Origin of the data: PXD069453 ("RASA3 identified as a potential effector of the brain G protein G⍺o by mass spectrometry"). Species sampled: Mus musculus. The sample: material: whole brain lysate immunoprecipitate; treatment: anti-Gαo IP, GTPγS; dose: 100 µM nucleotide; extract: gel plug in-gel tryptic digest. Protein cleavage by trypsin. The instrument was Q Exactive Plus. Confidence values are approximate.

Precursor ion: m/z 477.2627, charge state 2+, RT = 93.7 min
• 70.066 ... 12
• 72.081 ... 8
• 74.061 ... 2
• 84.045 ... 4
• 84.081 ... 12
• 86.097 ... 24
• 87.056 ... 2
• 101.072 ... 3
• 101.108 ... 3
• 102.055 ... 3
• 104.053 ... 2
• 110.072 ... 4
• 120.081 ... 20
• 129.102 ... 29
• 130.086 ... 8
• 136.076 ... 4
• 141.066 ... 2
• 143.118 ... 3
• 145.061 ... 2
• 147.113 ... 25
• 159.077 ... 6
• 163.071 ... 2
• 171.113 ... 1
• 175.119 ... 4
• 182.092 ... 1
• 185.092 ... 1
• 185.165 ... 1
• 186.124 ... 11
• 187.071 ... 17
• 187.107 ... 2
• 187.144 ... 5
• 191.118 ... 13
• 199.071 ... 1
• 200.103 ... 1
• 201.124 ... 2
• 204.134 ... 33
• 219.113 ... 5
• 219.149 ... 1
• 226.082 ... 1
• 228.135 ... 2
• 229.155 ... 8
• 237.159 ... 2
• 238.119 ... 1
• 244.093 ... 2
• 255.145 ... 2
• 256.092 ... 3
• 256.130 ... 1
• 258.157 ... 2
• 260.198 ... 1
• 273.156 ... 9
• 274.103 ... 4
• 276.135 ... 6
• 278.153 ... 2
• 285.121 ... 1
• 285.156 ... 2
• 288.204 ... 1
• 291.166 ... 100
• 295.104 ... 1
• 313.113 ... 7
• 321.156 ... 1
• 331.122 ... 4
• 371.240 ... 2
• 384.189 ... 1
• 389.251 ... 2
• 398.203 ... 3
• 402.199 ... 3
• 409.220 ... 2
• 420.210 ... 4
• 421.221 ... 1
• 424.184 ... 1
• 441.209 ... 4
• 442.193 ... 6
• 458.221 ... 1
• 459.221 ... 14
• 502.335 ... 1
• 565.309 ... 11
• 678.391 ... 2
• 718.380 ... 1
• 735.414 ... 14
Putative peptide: AFGLGVAYR
Est. probability: 0.99
Next best: none close
Calculated monoisotopic mass: 952.5131 Da
Precursor error: -2.3 ppm
Backbone bonds with an ion: 5 of 8
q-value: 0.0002
Source protein: Fibronectin type III and SPRY domain-containing protein 1 (Fsd1, Q7TPM6)
Protein positions: 368-376
Observed mass: 952.511 Da
Order not fixed by the main ion series: A1-F2, G5-V6, A7-Y8
Marked peaks:
72.08: imm(V)
86.10: imm(L/I)
120.08: imm(F)
136.08: imm(Y)
175.12: y1
191.12: a2
219.11: b2
228.14: int(GLG)
276.14: b3
321.16: y2-17
409.22: y3
565.31: y5
678.39: y6
735.41: y7